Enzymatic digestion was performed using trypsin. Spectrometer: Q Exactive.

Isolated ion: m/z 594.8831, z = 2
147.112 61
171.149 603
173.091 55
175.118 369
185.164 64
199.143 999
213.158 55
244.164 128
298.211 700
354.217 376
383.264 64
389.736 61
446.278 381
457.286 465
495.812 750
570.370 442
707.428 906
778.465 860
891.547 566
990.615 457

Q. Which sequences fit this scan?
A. {"VVVLAHLGRPK": 0.99}

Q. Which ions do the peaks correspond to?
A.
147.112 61 y1
171.149 603 a2
173.091 55 unassigned
175.118 369 unassigned
185.164 64 internal-VL-CO
199.143 999 b2
213.158 55 internal-VL
244.164 128 y2
298.211 700 b3
354.217 376 y6²⁺
383.264 64 internal-VVLA
389.736 61 y7²⁺
446.278 381 y8²⁺
457.286 465 y4
495.812 750 y9²⁺
570.370 442 y5
707.428 906 y6
778.465 860 y7
891.547 566 y8
990.615 457 y9

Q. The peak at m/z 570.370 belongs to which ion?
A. m/z 570.370 corresponds to y5, i.e. the last 5 residues (LGRPK), charge 1+.